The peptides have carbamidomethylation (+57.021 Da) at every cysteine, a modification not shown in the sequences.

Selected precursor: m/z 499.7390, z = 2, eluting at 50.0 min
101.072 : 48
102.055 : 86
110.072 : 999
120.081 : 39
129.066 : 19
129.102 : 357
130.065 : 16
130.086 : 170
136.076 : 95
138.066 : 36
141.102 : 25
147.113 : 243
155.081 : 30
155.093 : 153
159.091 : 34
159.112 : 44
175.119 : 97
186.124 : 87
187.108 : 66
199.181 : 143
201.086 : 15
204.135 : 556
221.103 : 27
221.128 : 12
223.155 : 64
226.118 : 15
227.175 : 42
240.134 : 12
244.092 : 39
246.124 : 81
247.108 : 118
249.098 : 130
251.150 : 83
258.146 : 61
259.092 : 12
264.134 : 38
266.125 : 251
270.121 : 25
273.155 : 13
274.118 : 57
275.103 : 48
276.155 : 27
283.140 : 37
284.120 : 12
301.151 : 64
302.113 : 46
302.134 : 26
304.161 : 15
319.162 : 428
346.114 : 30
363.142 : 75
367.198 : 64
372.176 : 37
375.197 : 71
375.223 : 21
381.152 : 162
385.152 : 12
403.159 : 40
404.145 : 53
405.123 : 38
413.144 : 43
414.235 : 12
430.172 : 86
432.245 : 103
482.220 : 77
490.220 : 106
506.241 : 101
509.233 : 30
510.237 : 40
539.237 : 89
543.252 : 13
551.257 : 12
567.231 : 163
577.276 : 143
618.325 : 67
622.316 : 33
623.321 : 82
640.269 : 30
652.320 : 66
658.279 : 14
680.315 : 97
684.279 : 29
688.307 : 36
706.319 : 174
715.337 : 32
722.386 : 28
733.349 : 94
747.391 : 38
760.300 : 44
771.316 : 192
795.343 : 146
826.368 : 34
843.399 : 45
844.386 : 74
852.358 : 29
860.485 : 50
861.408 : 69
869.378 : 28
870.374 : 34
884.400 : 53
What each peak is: y1 +K 147.11, y2 +G 204.14, y3 +N(deam) 319.16, y4 +L 432.25, y5 +W 618.33, y6 +D 733.35, y7 +Q 861.41, b2 +HQ 266.13, b3 +D 381.15, b4 +W 567.23, b4^2+ 284.12, b5 +L 680.32, b6 +N(deam) 795.34, b7 +G 852.36, y1-H2O 129.10, y1-NH3 130.09, y2-H2O 186.12, y2-NH3 187.11, y3-NH3 302.13, y4-H2O 414.24, y5-NH3^2+ 301.15, y6-H2O 715.34, y7-H2O 843.40, y7-NH3 844.39, b2-NH3 249.10, b3-H2O 363.14, a4 539.24, a5 652.32, internal QD 244.09, internal DW-CO 274.12, internal DW 302.11, internal QDW 430.17, internal QDWL 543.25, immonium Q 101.07, immonium H 110.07, immonium W 159.09
Hits:
1. HQDWLN(deam)GK	confident, 99%
Elemental formula: C44H63N13O14
Monoisotopic mass: 997.4617 Da
Intensity explained: 60%
Cleavages seen: 7 of 7
Stretches of unproven order: none

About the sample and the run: The material is from Homo sapiens. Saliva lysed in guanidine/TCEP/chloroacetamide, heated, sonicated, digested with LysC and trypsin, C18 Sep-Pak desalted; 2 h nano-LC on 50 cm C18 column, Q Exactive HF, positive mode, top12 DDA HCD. Experimental condition: material: stimulated saliva; extract: LysC and trypsin digest; method: nano-LC C18 reversed phase, Q Exactive HF, top12 DDA HCD. Note that fragmentation was by HCD.